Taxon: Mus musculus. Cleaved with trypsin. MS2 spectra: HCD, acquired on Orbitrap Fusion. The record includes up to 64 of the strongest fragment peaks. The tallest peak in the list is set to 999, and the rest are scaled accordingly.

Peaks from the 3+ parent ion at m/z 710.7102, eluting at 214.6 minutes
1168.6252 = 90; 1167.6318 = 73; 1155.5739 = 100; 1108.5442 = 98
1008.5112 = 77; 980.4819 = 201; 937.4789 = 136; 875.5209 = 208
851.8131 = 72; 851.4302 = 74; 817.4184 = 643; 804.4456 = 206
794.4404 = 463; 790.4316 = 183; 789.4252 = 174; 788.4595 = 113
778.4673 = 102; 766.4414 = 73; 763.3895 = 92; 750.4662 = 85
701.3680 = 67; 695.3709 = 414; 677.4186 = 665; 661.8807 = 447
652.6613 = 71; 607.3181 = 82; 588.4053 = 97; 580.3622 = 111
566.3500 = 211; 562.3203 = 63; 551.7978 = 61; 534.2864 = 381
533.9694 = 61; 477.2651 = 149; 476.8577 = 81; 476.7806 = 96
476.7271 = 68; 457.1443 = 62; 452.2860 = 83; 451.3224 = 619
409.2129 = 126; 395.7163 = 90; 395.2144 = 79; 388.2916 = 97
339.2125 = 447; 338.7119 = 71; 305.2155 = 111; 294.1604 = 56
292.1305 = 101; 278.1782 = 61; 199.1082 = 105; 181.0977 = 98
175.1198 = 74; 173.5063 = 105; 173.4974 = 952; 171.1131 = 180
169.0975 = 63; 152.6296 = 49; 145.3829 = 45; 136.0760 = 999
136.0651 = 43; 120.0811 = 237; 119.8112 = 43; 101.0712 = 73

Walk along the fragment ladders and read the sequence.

The precursor is at m/z 710.7102, its charge is 3+, and its neutral mass is 2129.109 Da.

y series from the C-terminal end, starting value H2O + H+ (19.018):
y1 451.3224: +432.3046 = K(+304.21)
y2 580.3622: +129.0398 = E
y3 677.4186: +97.0564 = P
y4 778.4673: +101.0487 = T
y5 875.5209: +97.0536 = P
From the last y ion to the whole peptide (MH+): 1254.60 = residues left unassigned

Start at 1.007 (a proton) and follow the b series from the N-terminus:
b2 477.2651: +476.2578 = tentatively D + G, after taking off the terminal +304.21, order unknown
b3 534.2864: +57.0213 = G
b5 817.4184: +283.1320 = tentatively P + W, order unknown
b6 980.4819: +163.0635 = Y
b7 1108.5442: +128.0623 = Q

Between the cleavages of b 1108.5442 and y 875.5209, by the precursor mass: 147.06 = F

Result: (476.2578 Da)G(283.1320 Da)YQFPTPEK(tmtpro), incomplete where a mass is shown.

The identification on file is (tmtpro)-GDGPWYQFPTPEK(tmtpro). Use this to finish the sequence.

476.2578: (tmtpro)-GD, 476.256 by calculation
283.1320: PW, 283.132 by calculation
Its calculated mass is 2129.108 Da, and the precursor gives 2129.109.

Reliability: secure, 99%
Assignments:
| m/z | ion |
|---|---|
| 136.0760 | imm. Y |
| 677.4186 | y3 |
| 817.4184 | b5 |
| 451.3224 | y1 |
| 339.2125 | y3(2+) |
| 534.2864 | b3 |
| 120.0811 | imm. F |
| 875.5209 | y5 |
| 980.4819 | b6 |
| 171.1131 | internal PT-28 |
| 789.4252 | a5 |
| 477.2651 | b2 |
| 580.3622 | y2 |
| 305.2155 | tag ion |
| 199.1082 | internal PT |
| 778.4673 | y4 |
| 292.1305 | internal YQ |
| 1108.5442 | b7 |
| 181.0977 | internal PT-18 |
| 101.0712 | imm. Q |